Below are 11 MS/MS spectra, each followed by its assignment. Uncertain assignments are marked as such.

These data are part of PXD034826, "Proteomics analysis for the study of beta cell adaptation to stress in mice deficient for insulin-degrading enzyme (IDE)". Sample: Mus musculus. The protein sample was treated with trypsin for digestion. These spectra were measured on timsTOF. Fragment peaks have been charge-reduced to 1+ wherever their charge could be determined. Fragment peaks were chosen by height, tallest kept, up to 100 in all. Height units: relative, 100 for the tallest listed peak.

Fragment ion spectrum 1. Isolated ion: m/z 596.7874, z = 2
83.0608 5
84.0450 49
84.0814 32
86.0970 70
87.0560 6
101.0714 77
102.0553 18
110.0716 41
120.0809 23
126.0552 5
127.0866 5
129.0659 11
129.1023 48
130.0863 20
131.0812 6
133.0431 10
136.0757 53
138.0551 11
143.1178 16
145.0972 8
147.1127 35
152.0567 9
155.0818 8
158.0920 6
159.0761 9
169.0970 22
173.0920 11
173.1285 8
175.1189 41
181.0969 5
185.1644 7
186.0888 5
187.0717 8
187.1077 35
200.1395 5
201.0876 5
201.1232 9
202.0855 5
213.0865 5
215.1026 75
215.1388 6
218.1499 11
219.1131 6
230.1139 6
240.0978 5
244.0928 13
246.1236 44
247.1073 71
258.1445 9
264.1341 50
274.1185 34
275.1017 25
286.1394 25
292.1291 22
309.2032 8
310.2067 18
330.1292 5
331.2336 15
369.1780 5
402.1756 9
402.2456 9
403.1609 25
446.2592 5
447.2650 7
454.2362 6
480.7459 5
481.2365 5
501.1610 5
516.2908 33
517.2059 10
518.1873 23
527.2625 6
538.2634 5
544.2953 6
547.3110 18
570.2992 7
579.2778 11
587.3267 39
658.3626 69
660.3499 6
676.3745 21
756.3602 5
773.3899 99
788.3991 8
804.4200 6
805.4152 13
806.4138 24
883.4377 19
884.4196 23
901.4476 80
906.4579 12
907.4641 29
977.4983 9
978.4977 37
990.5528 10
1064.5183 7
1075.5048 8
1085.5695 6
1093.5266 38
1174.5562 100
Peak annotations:
175.1189 y1
402.2456 y3
516.2908 y4
587.3267 y5
658.3626 y6
773.3899 y7
901.4476 y8
1064.5183 y9
292.1291 b2
158.0920 y1-NH3
570.2992 y5-NH3
756.3602 y7-NH3
883.4377 y8-H2O
884.4196 y8-NH3
274.1185 b2-H2O
275.1017 b2-NH3
402.1756 b3-H2O
403.1609 b3-NH3
517.2059 b4-H2O
518.1873 b4-NH3
101.0714 a1
264.1341 a2
159.0761 int(DA-CO)
186.0888 int(AN)
187.0717 int(DA)
244.0928 int(QD)
84.0450 imm. Q-NH3
86.0970 imm. L/I
87.0560 imm. N
136.0757 imm. Y
First choice: QYQDAANNLR [99%]
Modifications: none; Formula: C49H77N17O18; Precursor mass error: -2.5 ppm; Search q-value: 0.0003; Peptide ends: one end was not made by the enzyme; Residues the ladder does not order: N8-L9

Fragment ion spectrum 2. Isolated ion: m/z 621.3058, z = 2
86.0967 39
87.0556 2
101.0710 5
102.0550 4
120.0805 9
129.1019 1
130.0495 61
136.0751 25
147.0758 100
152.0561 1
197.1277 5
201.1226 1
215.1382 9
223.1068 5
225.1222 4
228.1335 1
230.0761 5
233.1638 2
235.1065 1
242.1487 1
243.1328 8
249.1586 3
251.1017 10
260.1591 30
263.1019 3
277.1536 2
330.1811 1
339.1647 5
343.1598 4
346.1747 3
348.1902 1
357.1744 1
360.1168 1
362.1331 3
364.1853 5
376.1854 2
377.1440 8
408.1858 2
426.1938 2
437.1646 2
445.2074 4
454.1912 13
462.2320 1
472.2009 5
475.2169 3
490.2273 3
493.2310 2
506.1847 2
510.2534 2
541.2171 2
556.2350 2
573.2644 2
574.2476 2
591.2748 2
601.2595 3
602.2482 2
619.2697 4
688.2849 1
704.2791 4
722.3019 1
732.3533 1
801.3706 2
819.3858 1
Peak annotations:
147.0758 y1
260.1591 y2
510.2534 y4
243.1328 b2
357.1744 b3
472.2009 b4
619.2697 b5
732.3533 b6
819.3858 b7
130.0495 y1-NH3
242.1487 y2-H2O
493.2310 y4-NH3
225.1222 b2-H2O
339.1647 b3-H2O
454.1912 b4-H2O
601.2595 b5-H2O
602.2482 b5-NH3
801.3706 b7-H2O
102.0550 a1
215.1382 a2
591.2748 a5
201.1226 int(IS)
223.1068 int(SY-CO)
228.1335 int(LN)
230.0761 int(ND)
235.1065 int(DF-CO)
249.1586 int(YL-CO)
251.1017 int(SY)
263.1019 int(DF)
277.1536 int(YL)
330.1811 int(FIS-H2O)
343.1598 int(LND)
346.1747 int(ISY-H2O)
348.1902 int(FIS)
364.1853 int(ISY)
376.1854 int(DFI)
377.1440 int(NDF)
490.2273 int(LNDF)
86.0967 imm. L/I
87.0556 imm. N
101.0710 imm. Q
120.0805 imm. F
136.0751 imm. Y
First choice: ELNDFISYLQ [99%]
Modifications: none; Formula: C57H84N12O19; Precursor mass error: -0.4 ppm; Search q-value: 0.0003; Peptide ends: one end was not made by the enzyme; Residues the ladder does not order: E1-L2

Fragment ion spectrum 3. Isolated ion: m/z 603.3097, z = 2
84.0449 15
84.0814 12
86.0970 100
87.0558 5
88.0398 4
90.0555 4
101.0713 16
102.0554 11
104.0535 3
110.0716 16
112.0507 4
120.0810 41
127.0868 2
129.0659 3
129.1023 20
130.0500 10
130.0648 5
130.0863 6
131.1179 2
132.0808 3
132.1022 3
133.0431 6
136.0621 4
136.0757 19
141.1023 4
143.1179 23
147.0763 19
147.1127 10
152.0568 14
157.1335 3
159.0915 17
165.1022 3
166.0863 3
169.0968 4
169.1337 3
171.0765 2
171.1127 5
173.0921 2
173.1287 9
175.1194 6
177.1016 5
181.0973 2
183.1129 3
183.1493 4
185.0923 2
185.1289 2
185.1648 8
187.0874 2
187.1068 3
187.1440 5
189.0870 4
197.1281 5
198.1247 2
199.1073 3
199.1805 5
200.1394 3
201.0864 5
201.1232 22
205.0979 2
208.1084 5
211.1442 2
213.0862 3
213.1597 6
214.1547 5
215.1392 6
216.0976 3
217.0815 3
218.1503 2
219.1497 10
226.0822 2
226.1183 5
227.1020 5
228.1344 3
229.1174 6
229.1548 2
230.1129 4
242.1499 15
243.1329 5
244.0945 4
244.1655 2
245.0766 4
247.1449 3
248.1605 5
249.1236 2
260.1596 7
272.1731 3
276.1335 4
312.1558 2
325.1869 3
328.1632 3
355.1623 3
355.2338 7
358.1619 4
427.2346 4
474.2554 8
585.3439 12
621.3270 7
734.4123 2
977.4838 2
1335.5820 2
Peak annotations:
147.1127 y1
248.1605 y2
474.2554 y4
621.3270 y5
734.4123 y6
977.4838 y8
229.1174 b2
129.1023 y1-H2O
130.0863 y1-NH3
88.0398 a1
201.1232 a2
84.0449 imm. E-H2O
84.0814 imm. K-NH3
86.0970 imm. L/I
87.0558 imm. N
102.0554 imm. E
120.0810 imm. F
First choice: DLNEIFPETK [55%]

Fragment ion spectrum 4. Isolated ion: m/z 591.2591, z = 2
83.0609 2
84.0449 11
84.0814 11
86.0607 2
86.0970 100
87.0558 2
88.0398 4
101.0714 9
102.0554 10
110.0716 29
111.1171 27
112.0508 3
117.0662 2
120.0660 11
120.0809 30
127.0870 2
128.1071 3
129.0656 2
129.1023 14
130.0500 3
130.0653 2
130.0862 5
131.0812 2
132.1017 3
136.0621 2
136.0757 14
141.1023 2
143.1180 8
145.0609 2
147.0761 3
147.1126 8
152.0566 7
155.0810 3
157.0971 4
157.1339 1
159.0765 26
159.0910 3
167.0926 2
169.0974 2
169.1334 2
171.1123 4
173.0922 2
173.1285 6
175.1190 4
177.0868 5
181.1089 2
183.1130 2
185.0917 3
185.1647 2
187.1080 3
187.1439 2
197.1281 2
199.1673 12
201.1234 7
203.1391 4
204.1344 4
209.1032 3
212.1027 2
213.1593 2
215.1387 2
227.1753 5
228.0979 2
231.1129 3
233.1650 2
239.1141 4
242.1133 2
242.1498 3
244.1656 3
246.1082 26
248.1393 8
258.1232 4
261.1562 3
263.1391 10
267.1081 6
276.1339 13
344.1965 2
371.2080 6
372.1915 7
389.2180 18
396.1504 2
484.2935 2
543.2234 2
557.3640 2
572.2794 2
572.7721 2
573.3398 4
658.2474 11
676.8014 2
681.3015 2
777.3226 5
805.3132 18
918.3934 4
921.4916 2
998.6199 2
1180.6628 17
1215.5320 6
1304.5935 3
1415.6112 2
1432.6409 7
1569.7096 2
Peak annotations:
120.0660 y1
177.0868 y2
267.1081 b2
396.1504 b3
543.2234 b4
658.2474 b5
805.3132 b6
918.3934 b7
102.0554 y1-H2O
159.0765 y2-H2O
246.1082 y3-H2O
239.1141 a2
777.3226 a6
117.0662 int(SG-CO)
145.0609 int(SG)
173.1285 int(IS-CO)
183.1130 int(IS-H2O)
201.1234 int(IS)
84.0449 imm. E-H2O
86.0970 imm. L/I
88.0398 imm. D
110.0716 imm. H
120.0809 imm. F
First choice: HEEFDFISGT [99%]
Modifications: none; Formula: C53H72N12O19; Precursor mass error: -0.0 ppm; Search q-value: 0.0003; Peptide ends: one end was not made by the enzyme; Residues the ladder does not order: H1-E2

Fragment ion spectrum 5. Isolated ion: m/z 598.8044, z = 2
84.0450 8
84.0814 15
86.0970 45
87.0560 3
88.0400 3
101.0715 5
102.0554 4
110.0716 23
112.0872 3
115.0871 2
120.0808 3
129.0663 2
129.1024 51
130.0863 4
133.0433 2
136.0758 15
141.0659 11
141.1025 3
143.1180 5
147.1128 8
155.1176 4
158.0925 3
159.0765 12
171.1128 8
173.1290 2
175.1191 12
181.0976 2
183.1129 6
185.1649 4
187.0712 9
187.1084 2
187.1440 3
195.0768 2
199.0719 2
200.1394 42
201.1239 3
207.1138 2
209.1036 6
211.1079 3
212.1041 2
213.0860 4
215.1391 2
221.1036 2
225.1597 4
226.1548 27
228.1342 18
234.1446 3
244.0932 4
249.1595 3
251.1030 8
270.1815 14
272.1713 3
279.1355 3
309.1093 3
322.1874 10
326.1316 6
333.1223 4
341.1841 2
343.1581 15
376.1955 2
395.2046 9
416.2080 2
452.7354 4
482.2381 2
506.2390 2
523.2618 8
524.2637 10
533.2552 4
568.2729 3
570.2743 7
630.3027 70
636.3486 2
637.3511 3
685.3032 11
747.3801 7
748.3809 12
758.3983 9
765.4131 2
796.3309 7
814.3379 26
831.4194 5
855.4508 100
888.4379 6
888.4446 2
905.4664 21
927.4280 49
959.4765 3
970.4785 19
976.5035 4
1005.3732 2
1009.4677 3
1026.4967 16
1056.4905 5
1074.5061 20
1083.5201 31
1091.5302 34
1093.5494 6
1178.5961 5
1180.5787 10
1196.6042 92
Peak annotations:
175.1191 y1
376.1955 y3
570.2743 y4
685.3032 y5
343.1581 y5^2
814.3379 y6
927.4280 y7
1026.4967 y8
1083.5201 y9
171.1128 b2
270.1815 b3
158.0925 y1-NH3
796.3309 y6-H2O
1009.4677 y8-NH3
533.2552 y9-H2O^2
143.1180 a2
1196.6042 p
84.0450 imm. E-H2O
86.0970 imm. L/I
87.0560 imm. N
88.0400 imm. D
102.0554 imm. E
110.0716 imm. H
112.0872 imm. R-NH3
First choice: LGVIEDH(cam)SNR [75%]

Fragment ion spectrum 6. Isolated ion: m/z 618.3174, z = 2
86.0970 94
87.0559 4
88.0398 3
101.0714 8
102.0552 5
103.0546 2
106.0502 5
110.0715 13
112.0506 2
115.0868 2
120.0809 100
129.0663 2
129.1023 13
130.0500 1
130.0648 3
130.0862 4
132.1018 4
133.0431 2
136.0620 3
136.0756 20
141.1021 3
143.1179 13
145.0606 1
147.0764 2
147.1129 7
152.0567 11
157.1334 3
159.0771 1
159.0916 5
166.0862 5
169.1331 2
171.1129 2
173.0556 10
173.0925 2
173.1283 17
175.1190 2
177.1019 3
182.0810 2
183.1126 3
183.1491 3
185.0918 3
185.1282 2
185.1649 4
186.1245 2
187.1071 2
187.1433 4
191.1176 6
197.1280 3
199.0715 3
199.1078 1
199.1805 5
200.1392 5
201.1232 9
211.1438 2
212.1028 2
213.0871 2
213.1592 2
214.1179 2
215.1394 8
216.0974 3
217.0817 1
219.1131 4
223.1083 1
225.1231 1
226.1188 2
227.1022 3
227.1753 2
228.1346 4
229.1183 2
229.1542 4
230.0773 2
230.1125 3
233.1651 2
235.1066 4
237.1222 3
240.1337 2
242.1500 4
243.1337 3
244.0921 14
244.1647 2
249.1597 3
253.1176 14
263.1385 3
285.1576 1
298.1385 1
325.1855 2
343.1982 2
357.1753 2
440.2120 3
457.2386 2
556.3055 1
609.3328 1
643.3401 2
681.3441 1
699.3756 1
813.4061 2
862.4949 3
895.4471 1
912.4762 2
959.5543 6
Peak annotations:
106.0502 y1
253.1176 y2
173.0556 b2
244.0921 b3
357.1753 b4
813.4061 b8
912.4762 b9
235.1066 y2-H2O
440.2120 b5-H2O
895.4471 b9-NH3
88.0398 a1
145.0606 a2
216.0974 a3
129.0663 int(GA)
143.1179 int(VA-CO)
157.1334 int(AL-CO)
171.1129 int(VA)
185.1282 int(AL)
186.1245 int(NV-CO)
187.1433 int(LT-CO)
191.1176 int(AF-CO)
197.1280 int(LT-H2O)
200.1392 int(LN-CO)
212.1028 int(TQ-H2O)
214.1179 int(NV)
215.1394 int(LT)
219.1131 int(AF)
228.1346 int(LN)
230.1125 int(TQ)
242.1500 int(QL)
285.1576 int(NVA)
325.1855 int(LTQ-H2O)
343.1982 int(LTQ)
457.2386 int(TQLN)
86.0970 imm. L/I
87.0559 imm. N
101.0714 imm. Q
120.0809 imm. F
First choice: DGALTQLNVAFS [90%]
Modifications: none; Formula: C54H86N14O19; Precursor mass error: +0.7 ppm; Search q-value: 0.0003; Peptide ends: one end was not made by the enzyme; Residues the ladder does not order: D1-G2, T5-N8

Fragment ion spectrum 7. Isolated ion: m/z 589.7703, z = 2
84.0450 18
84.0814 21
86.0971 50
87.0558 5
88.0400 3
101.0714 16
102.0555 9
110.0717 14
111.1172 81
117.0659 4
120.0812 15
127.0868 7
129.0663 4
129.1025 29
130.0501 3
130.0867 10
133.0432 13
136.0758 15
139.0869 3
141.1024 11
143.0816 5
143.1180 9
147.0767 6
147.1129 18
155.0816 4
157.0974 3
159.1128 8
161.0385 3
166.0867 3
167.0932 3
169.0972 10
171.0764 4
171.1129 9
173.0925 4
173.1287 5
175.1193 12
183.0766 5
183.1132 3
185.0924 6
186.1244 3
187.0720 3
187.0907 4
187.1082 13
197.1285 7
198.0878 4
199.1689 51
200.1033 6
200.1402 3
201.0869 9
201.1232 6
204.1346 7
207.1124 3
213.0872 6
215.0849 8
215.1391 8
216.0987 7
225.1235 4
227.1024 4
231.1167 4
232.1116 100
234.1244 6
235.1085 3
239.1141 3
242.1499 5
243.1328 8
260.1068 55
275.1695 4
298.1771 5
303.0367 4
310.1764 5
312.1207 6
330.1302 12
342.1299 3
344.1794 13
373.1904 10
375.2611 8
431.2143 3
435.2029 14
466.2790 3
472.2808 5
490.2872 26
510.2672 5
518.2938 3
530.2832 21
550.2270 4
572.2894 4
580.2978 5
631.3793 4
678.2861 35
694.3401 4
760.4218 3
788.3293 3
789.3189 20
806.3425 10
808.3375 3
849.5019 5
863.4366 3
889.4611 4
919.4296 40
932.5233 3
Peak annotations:
147.1129 y1
275.1695 y3
435.2029 y4
550.2270 y5
678.2861 y7
806.3425 y8
919.4296 y9
260.1068 b2
373.1904 b3
129.1025 y1-H2O
130.0867 y1-NH3
200.1402 y2-H2O
201.1232 y2-NH3
788.3293 y8-H2O
789.3189 y8-NH3
133.0432 a1
232.1116 a2
84.0450 imm. Q-NH3
84.0814 imm. K-NH3
86.0971 imm. L/I
88.0400 imm. D
101.0714 imm. Q
First choice: C(cam)VLQGADC(cam)GAK [99%]
Modifications: carbamidomethylation on C1 and carbamidomethylation on C8; Formula: C46H79N15O17S2; Precursor mass error: +3.4 ppm; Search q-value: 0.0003; Peptide ends: one end was not made by the enzyme; Residues the ladder does not order: C1-V2, G5-A6, G9-A10

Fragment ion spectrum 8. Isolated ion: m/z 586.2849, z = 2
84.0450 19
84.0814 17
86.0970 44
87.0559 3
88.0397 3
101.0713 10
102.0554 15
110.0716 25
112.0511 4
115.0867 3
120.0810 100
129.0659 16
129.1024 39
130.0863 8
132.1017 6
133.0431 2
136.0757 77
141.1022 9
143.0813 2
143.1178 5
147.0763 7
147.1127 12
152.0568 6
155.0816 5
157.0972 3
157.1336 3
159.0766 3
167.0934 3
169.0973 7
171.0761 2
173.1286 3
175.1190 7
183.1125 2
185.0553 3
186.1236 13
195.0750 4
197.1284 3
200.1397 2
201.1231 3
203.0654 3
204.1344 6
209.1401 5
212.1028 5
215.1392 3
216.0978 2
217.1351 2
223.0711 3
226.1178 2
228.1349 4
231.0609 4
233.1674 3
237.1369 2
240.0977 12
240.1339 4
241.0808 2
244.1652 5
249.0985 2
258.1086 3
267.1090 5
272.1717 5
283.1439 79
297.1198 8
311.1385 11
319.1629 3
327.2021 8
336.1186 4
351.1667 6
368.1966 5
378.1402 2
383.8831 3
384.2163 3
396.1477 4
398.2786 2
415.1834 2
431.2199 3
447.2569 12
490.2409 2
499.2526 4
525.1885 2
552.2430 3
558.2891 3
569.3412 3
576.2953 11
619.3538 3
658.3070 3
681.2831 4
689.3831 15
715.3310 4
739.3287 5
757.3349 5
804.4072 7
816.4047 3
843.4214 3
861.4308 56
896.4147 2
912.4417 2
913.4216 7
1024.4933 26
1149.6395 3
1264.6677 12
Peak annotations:
147.1127 y1
319.1629 y2
447.2569 y3
576.2953 y4
689.3831 y5
804.4072 y6
861.4308 y7
431.2199 y7^2
1024.4933 y8
311.1385 b2
129.1024 y1-H2O
130.0863 y1-NH3
558.2891 y4-H2O
843.4214 y7-H2O
283.1439 a2
336.1186 int(YGD)
415.1834 int(GDLE)
84.0450 imm. E-H2O
84.0814 imm. K-NH3
86.0970 imm. L/I
88.0397 imm. D
102.0554 imm. E
120.0810 imm. F
136.0757 imm. Y
First choice: FYGDLEKD(cam)K [70%] / FYGDLEK(cam)DK [5%]
The fragments leave the site open.

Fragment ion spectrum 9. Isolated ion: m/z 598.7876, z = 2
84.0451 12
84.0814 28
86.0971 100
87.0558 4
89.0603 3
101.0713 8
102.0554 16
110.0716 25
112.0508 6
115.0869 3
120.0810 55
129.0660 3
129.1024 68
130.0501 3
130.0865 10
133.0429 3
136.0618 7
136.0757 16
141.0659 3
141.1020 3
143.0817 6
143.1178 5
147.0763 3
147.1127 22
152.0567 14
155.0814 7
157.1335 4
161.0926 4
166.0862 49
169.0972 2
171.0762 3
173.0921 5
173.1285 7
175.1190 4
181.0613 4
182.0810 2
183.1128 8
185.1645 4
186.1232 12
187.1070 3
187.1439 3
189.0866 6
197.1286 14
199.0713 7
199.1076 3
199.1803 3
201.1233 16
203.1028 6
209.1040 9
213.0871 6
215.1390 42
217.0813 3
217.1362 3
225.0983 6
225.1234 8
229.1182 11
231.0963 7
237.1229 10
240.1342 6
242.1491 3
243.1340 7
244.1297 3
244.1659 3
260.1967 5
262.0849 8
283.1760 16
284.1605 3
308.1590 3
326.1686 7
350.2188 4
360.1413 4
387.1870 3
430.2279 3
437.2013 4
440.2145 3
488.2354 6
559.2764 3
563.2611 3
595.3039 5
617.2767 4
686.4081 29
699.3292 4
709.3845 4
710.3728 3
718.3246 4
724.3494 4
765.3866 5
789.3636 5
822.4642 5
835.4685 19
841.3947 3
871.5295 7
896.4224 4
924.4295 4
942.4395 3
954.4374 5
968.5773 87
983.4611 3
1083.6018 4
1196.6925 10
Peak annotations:
166.0862 y1
237.1229 y2
595.3039 y5
724.3494 y6
954.4374 y8
243.1340 b2
225.1234 b2-H2O
326.1686 b3-H2O
841.3947 b7-H2O
942.4395 b8-H2O
102.0554 a1
215.1390 a2
360.1413 int(TEE)
387.1870 int(EEK)
430.2279 int(KETA)
488.2354 int(TEEK)
84.0451 imm. E-H2O
84.0814 imm. K-NH3
86.0971 imm. L/I
120.0810 imm. F
First choice: ELTEEKETAF [60%]

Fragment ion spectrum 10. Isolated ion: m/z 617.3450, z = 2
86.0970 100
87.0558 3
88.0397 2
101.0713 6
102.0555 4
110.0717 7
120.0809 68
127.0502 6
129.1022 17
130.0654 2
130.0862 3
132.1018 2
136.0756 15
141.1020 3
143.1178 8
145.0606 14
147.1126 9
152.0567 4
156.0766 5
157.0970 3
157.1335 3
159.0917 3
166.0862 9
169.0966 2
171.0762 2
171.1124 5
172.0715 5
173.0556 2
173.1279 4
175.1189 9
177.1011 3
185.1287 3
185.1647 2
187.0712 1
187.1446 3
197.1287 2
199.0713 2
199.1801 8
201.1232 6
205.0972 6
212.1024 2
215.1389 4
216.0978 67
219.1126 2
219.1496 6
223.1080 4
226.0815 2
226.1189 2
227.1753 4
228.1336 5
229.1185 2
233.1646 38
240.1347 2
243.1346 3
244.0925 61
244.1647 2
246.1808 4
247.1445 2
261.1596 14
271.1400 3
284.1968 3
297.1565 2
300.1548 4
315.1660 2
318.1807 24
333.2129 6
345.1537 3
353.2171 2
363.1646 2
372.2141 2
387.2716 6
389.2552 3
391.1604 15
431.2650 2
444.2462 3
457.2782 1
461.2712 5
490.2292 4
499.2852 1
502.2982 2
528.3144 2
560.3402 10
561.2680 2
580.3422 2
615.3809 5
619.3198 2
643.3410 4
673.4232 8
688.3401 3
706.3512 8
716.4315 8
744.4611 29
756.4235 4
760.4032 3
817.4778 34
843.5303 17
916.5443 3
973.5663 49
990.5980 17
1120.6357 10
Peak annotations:
147.1126 y1
246.1808 y2
333.2129 y3
461.2712 y4
560.3402 y5
673.4232 y6
744.4611 y7
843.5303 y8
990.5980 y9
173.0556 b1
244.0925 b2
391.1604 b3
490.2292 b4
561.2680 b5
129.1022 y1-H2O
130.0862 y1-NH3
444.2462 y4-NH3
973.5663 y9-NH3
226.0815 b2-H2O
145.0606 a1
216.0978 a2
363.1646 a3
143.1178 int(VA-CO)
157.1335 int(AI-CO)
171.1124 int(VA)
185.1287 int(AI)
219.1126 int(AF)
219.1496 int(FV-CO)
228.1336 int(VQ)
247.1445 int(FV)
284.1968 int(VAI)
297.1565 int(VQS-H2O)
315.1660 int(VQS)
318.1807 int(AFV)
431.2650 int(FVAI)
86.0970 imm. L/I
88.0397 imm. D
101.0713 imm. Q
120.0809 imm. F
First choice: (cam)-DAFVAIVQSVK [80%] / D(cam)AFVAIVQSVK [5%]
The fragments leave the site open.

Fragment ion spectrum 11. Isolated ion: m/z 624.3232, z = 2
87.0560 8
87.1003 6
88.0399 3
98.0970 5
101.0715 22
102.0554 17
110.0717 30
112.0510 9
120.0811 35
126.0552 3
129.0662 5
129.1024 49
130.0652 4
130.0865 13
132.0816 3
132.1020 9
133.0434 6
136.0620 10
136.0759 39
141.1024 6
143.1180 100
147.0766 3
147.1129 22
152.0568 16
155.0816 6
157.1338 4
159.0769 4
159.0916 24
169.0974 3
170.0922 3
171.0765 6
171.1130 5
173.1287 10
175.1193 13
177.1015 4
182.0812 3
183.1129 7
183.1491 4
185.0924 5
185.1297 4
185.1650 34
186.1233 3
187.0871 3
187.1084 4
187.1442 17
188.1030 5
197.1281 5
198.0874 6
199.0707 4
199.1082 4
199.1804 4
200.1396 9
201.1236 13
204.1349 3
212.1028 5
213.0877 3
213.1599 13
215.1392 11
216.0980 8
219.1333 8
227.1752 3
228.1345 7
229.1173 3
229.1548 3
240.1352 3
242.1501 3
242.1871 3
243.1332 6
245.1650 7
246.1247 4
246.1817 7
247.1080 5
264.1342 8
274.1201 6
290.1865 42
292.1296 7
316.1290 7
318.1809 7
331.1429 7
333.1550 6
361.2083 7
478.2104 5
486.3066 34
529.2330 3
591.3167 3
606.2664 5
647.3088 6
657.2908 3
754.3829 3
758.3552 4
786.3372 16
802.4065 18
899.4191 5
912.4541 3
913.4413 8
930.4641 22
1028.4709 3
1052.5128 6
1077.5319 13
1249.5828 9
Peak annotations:
175.1193 y1
486.3066 y4
802.4065 y7
930.4641 y8
1077.5319 y9
171.1130 b1
318.1809 b2
647.3088 b5
912.4541 y8-H2O
913.4413 y8-NH3
143.1180 a1
290.1865 a2
87.0560 imm. N
88.0399 imm. D
101.0715 imm. Q
120.0811 imm. F
First choice: (cam)-LFQSNDPTLR [85%]
Modifications: carbamidomethylation on the N-terminus; Formula: C54H86N16O18; Precursor mass error: +1.0 ppm; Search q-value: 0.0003; Residues the ladder does not order: S4-N5, P7-L9